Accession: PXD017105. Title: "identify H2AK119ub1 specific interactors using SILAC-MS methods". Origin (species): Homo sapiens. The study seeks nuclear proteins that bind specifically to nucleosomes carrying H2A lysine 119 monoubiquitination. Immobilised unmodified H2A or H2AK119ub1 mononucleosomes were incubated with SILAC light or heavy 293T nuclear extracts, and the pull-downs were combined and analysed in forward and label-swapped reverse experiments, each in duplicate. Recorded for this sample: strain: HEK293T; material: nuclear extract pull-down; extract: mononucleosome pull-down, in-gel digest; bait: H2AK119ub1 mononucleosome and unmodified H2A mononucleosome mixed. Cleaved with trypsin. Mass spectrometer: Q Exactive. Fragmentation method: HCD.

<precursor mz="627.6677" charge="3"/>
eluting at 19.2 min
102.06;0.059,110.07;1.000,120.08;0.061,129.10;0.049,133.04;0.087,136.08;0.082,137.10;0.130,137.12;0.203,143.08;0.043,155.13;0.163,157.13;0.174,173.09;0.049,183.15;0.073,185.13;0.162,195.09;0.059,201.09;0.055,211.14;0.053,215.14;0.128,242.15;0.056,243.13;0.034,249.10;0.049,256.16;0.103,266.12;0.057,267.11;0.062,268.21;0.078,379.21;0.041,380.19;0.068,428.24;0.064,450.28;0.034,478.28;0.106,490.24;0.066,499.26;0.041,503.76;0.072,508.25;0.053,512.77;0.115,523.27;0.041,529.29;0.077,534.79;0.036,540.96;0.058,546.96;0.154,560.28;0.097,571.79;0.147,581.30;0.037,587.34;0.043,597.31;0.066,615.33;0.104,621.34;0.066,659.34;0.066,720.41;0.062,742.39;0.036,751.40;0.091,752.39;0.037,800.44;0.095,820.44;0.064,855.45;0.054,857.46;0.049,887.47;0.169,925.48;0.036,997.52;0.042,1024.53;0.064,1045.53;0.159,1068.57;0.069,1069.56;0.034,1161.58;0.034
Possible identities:
1. IEHGALVHHSGTITC[+57.0215]LK[+8.0142] (0.99)
Formula: C75[13C]6H133N23[15N]2O24S | Mass error: -0.3 ppm | Backbone bonds with an ion: 12 of 16 | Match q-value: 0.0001 | Source protein: p21-activated protein kinase-interacting protein 1 (PAK1IP1, Q9NWT1) | Residues: 73-89 | Order taken from the database: I1-E2, G4-A5, G11-I13
Annotated peaks: 155.13 -> y1 +K[+8.0142] | 268.21 -> y2 +L | 428.24 -> y3 +C[+57.0215] | 529.29 -> y4 +T | 800.44 -> y7 +GTI | 887.47 -> y8 +S | 1024.53 -> y9 +H | 512.77 -> y9++ | 1161.58 -> y10 +H | 581.30 -> y10++ | 751.40 -> y14++ | 546.96 -> y15+++ +H | 243.13 -> b2 +IE | 380.19 -> b3 +H | 508.25 -> b5 +GA | 621.34 -> b6 +L | 720.41 -> b7 +V | 857.46 -> b8 +H | 137.12 -> y1-H2O | 503.76 -> y9-H2O++ | 742.39 -> y14-H2O++ | 490.24 -> b5-H2O | 215.14 -> a2 | 157.13 -> int(AL-CO) | 185.13 -> int(AL) | 195.09 -> int(HG) | 242.15 -> int(GAL) | 249.10 -> int(EH-H2O) | 266.12 -> int(HGA) | 267.11 -> int(EH) | 379.21 -> int(HGAL) | 102.06 -> immonium E | 110.07 -> immonium H | 133.04 -> immonium C(cam)